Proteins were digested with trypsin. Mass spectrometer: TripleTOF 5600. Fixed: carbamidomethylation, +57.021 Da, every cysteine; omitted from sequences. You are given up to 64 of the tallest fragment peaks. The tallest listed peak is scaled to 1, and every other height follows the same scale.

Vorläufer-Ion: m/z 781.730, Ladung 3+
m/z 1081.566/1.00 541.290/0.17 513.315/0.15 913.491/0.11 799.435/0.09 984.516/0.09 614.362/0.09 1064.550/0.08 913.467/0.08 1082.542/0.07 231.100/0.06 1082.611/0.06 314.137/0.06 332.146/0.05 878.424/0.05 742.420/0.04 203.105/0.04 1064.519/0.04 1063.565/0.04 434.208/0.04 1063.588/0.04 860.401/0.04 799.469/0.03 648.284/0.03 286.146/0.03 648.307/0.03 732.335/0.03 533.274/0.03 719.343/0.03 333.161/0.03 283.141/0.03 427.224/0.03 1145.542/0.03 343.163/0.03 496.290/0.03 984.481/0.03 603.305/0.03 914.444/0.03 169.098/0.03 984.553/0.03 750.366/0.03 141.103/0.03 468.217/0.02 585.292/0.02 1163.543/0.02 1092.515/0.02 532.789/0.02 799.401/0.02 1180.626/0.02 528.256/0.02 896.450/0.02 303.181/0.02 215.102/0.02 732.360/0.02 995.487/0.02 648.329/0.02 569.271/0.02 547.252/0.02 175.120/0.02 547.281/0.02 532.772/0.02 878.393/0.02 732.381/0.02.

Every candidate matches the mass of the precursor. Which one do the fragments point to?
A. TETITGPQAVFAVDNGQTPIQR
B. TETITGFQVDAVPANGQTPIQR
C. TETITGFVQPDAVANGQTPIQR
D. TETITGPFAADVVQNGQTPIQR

It is B, TETITGFQVDAVPANGQTPIQR.

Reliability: 0.99
Peaks accounted for:
141.103,PA-CO internal
169.098,PA internal
175.120,y1
203.105,a2
215.102,VD internal
231.100,b2
283.141,PAN internal
286.146,y2-NH3
303.181,y2
314.137,b3-H2O
332.146,b3
343.163,QVD internal
427.224,b4-H2O
468.217,PANGQ internal
496.290,y4-NH3
513.315,y4
528.256,b5-H2O
532.772,y10-NH3(2+)
541.290,y10(2+)
569.271,PANGQT internal
585.292,b6-H2O
603.305,b6
614.362,y5
732.360,b7-H2O
742.420,y6
750.366,b7
799.435,y7
860.401,b8-H2O
878.424,b8
896.450,y8-NH3
913.491,y8
984.516,y9
1063.565,y10-H2O
1064.519,a10
1064.550,y10-NH3
1081.566,y10
1092.515,b10
1145.542,b11-H2O
1163.543,b11
1180.626,y11